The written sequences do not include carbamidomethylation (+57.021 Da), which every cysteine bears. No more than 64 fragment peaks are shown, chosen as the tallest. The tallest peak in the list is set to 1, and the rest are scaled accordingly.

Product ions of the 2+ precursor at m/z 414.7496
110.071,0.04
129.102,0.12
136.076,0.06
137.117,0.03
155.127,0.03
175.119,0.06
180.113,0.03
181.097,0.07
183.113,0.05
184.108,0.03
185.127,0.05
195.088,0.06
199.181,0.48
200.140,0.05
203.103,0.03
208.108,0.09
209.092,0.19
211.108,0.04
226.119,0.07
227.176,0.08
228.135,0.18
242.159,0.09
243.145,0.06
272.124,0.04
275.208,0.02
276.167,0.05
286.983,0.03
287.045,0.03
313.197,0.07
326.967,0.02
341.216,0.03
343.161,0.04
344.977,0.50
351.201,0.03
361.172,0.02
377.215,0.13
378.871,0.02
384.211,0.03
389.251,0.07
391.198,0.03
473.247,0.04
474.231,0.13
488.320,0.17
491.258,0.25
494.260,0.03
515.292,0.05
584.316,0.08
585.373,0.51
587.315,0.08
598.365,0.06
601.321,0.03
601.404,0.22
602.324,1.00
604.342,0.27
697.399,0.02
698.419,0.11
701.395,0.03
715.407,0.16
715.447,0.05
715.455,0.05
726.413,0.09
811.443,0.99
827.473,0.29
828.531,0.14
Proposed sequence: IISTTASK[+8.0142]
Certainty: very strong, 99%
Modified residues: a heavy SILAC label on K8
Elemental formula: C29[13C]6H65N7[15N]2O13
Calculated mass: 827.4844 Da
Explained intensity: 26%
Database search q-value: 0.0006
Marked peaks:
- 155.127: y(1)
- 242.159: y(2)
- 313.197: y(3)
- 515.292: y(5)
- 602.324: y(6)
- 715.407: y(7)
- 227.176: b(2)
- 137.117: y(1)-H2O
- 584.316: y(6)-H2O
- 697.399: y(7)-H2O
- 199.181: a(2)
- 361.172: int. STTA

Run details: Organism: Homo sapiens. Recorded for this sample: strain: Jurkat T cells with heavy-labelled Raji B cells; material: PD-1-OST affinity-purified complexes from cell lysate; extract: Strep-Tactin affinity purification. The proteins were cleaved with trypsin. Instrument used: Orbitrap Fusion Lumos. Fragments with a clear isotope pattern were recalculated as singly charged ions.